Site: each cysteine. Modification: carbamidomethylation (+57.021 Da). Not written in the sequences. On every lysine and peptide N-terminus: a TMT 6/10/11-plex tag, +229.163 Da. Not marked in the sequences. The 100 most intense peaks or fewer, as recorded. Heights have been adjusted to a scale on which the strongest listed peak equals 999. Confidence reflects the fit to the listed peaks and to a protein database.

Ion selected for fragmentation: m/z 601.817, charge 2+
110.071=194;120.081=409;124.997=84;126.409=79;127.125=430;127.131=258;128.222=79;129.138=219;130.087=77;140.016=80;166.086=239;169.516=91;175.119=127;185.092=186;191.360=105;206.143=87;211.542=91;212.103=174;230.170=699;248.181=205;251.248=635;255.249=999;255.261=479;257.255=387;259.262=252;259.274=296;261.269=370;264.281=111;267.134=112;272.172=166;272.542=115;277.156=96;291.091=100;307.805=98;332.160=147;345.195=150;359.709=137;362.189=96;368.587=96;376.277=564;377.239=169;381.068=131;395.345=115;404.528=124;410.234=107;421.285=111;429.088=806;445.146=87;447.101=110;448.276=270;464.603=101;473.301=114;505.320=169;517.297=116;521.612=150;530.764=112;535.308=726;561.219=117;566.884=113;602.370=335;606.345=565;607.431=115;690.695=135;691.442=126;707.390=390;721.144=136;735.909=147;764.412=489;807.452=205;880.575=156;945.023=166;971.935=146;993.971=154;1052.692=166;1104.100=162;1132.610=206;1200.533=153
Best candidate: FASATGATTF, 99%
Source protein: Small ribosomal subunit protein uS2 (RPSA, A0A3Q2CKS0)
Location: 90-99
Protein's organism: Cyprinodon variegatus
Neutral mass: 1201.619 Da
Residues whose order the peaks leave open: A7-T8
Peaks accounted for:
| m/z | ion |
|---|---|
| 120.081 | F immonium |
| 127.125 | tag reporter |
| 127.131 | tag reporter |
| 129.138 | tag reporter |
| 166.086 | y1 |
| 230.170 | tag ion |
| 267.134 | y2 |
| 377.239 | b1 |
| 448.276 | b2 |
| 517.297 | b3-H2O |
| 535.308 | b3 |
| 606.345 | b4 |
| 707.390 | b5 |
| 764.412 | b6 |

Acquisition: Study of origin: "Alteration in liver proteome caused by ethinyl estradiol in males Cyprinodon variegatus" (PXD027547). Sample origin: Cyprinodon variegatus. Recorded for this sample: run type: fraction series; material: liver; sex: male; TMT mix: 5 ethinyl estradiol 100 ng/L pools and 5 solvent control (DMSO) pools; time: 7 days exposure. Protein cleavage by trypsin. The mass spectrometer used for acquisition was LTQ Orbitrap Elite.